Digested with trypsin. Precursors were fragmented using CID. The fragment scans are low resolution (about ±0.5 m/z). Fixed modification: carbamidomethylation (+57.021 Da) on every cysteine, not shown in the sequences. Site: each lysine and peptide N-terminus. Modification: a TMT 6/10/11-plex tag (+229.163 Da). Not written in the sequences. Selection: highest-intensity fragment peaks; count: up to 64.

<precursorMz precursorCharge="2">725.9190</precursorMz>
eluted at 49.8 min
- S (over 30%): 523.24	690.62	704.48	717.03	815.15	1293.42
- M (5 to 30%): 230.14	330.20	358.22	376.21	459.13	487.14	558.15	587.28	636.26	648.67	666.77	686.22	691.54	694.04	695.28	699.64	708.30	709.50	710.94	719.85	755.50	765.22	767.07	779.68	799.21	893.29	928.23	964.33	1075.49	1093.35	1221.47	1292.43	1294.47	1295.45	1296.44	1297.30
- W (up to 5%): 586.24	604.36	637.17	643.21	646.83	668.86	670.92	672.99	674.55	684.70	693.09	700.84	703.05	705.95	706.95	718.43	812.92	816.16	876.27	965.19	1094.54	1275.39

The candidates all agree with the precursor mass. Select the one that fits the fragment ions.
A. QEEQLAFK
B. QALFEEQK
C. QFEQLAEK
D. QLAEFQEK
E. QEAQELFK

E = QEAQELFK. Series b and y, matched ions: 8 for A, 4 for B, 4 for C, 5 for D and 14 for E.

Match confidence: 0.99
Annotation: 330.20 is a1 | 358.22 is b1 | 376.21 is y1 | 459.13 is a2 | 487.14 is b2 | 523.24 is y2 | 558.15 is b3 | 636.26 is y3 | 637.17 is y3+i | 686.22 is b4 | 717.03 is parent-H2O^2 | 765.22 is y4 | 815.15 is b5 | 816.16 is b5+i | 876.27 is y5-NH3 | 893.29 is y5 | 928.23 is b6 | 964.33 is y6 | 965.19 is y6+i | 1075.49 is b7 | 1093.35 is y7 | 1094.54 is y7+i